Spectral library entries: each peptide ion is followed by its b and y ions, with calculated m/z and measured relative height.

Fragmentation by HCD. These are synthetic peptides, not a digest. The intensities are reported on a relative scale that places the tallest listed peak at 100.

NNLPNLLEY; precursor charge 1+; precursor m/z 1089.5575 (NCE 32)
182.081 1 y1
229.093 100 b2
311.124 5 y2
342.177 72 b3
424.208 3 y3
439.230 8 b4
537.292 3 y4
553.273 11 b5
666.357 29 b6
748.388 42 y6
779.441 12 b7
861.472 4 y7
908.484 3 b8

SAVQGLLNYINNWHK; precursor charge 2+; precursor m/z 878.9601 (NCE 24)
147.113 18 y1
159.076 13 b2
258.145 41 b3
284.172 36 y2
386.203 24 b4
443.225 23 b5
470.251 17 y3
556.309 44 b6
584.294 18 y4
669.393 37 b7
686.362 22 y11++
698.337 49 y5
750.391 69 y12++
783.436 19 b8
799.926 51 y13++
811.421 39 y6
835.444 11 y14++
946.499 22 b9
974.484 43 y7
1059.583 9 b10
1088.527 100 y8
1201.611 90 y9
1314.695 25 y10
1371.717 82 y11
1473.749 9 b13
1499.775 12 y12

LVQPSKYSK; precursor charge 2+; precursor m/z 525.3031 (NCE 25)
147.113 1 y1
213.160 8 b2
234.145 1 y2
341.218 8 b3
355.198 1 y6++
397.208 1 y3
419.227 7 y7++
468.761 3 y8++
525.303 100 y4
612.335 1 y5
709.388 24 y6
816.461 1 b7
837.446 7 y7
903.493 1 b8
936.515 1 y8

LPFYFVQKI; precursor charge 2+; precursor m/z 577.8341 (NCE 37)
132.102 11 y1
211.144 58 b2
260.197 100 y2
358.213 23 b3
388.255 32 y3
487.324 29 y4
521.292 30 y8++
634.392 33 y5
668.344 17 b5
767.413 4 b6
797.456 40 y6
944.524 34 y7
1041.577 11 y8

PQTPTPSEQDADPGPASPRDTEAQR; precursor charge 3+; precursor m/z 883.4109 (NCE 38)
175.119 7 y1
226.119 31 b2
252.132 1 y4++
303.178 1 y2
327.166 13 b3
374.215 6 y3
424.219 1 b4
486.746 1 y8++
503.257 1 y4
525.267 1 b5
530.263 1 y9++
604.305 8 y5
614.307 1 y11++
642.818 1 y12++
691.345 100 y13++
719.332 1 y6
748.858 1 y14++
784.377 3 y15++
841.890 1 y16++
905.919 1 y17++
965.451 1 b19++
970.441 1 y18++
972.486 1 y8
1013.957 1 y19++
1062.483 2 y20++
1113.007 1 y21++
1152.517 1 b11
1161.533 2 y22++
1212.057 1 y23++
1227.608 1 y11
1381.682 5 y13

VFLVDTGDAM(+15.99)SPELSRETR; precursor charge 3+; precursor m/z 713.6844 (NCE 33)
175.119 15 y1
247.144 100 b2
276.167 20 y2
360.228 35 b3
494.265 9 y8++
537.781 4 y9++
646.817 36 y11++
732.841 19 y13++
783.365 46 y14++
840.878 71 y15++
890.413 48 y16++
946.955 32 y17++
987.522 5 y8
1020.489 9 y18++

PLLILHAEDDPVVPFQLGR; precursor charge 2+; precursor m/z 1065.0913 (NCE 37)
175.119 16 y1
211.144 62 b2
324.228 75 b3
345.224 5 y3
437.312 21 b4
473.283 4 y4
550.396 6 b5
687.455 6 b6
717.404 37 y6
1012.594 100 y9
1127.621 12 y10
1242.648 5 y11
1371.690 7 y12
1442.727 10 y13
1579.786 9 y14